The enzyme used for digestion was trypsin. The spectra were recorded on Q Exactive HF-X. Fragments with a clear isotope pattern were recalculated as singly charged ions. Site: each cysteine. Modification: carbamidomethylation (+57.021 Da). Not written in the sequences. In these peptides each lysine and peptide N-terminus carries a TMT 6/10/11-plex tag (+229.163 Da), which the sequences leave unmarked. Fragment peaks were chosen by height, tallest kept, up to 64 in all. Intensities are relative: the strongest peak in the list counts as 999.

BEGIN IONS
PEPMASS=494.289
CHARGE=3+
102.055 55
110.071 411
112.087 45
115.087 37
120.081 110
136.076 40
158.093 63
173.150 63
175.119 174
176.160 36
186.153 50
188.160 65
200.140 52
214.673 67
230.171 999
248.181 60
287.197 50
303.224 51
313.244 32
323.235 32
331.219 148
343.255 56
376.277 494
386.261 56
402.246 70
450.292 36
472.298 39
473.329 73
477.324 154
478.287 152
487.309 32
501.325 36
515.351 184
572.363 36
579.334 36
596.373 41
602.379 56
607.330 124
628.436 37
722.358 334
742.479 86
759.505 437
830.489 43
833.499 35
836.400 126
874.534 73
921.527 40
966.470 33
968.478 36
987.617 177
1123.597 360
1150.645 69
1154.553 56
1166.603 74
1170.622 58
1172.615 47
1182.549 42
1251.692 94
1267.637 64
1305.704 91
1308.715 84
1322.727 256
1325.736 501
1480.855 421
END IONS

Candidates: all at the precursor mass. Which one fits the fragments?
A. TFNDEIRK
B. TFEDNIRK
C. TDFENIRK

TFEDNIRK, choice B. Ion matches (b and y): 6 for A, 10 for B and 7 for C.

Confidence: 0.99
Fragment annotation:
intact tag	230.171
y1	376.277
y4	759.505
parent	1480.855
b4	722.358
y2-NH3	515.351
b2	478.287
b1	331.219
b5	836.400
b3	607.330
F immonium	120.081
y4-NH3	742.479
y5	874.534
y7	1150.645
E immonium	102.055
a1	303.224
R-NH3 immonium	112.087
y3-NH3	628.436
a3	579.334
a2	450.292
y3^2	323.235